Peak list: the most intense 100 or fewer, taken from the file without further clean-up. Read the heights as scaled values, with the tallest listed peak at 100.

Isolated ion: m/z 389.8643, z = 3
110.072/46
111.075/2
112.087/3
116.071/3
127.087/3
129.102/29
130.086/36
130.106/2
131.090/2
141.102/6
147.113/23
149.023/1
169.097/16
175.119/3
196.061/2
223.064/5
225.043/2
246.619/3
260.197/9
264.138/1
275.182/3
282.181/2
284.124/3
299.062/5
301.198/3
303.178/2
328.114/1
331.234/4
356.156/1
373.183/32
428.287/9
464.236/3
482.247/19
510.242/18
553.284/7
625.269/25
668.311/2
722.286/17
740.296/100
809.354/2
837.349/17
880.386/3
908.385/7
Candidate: RTDHDDPALK (prob. 0.99)
Theoretical neutral mass: 1166.5680 Da
Error: +2.6 ppm
Matched intensity: 90%
Cleavages seen: 7 of 9
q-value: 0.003
Precursor neutral mass: 1166.571 Da
Order not shown by the fragments: R1-D3
Assigned peaks: 740.296 b6; 110.072 immonium H; 130.086 y1-NH3; 373.183 b3; 129.102 y1-H2O; 625.269 b5; 147.113 y1; 482.247 a4; 510.242 b4; 837.349 b7; 722.286 b6-H2O; 169.097 internal-PA; 260.197 y2; 428.287 y4; 908.385 b8; 141.102 internal-PA-CO; 331.234 y3; 284.124 internal-DPA; 112.087 immonium R-NH3; 246.619 b4-H2O++; 880.386 a8; 282.181 internal-PAL; 111.075 immonium H 13C; 130.106 y1-H2O 13C; 809.354 a7; 131.090 y1-NH3 13C; 356.156 b3-NH3; 328.114 internal-DDP

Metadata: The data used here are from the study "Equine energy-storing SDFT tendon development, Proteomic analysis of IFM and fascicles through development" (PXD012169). This sample is of Equus caballus origin. Sample details: material: superficial digital flexor tendon fascicles; time: 1-2 years. Digestion protease: trypsin. Note that the instrument was Q Exactive.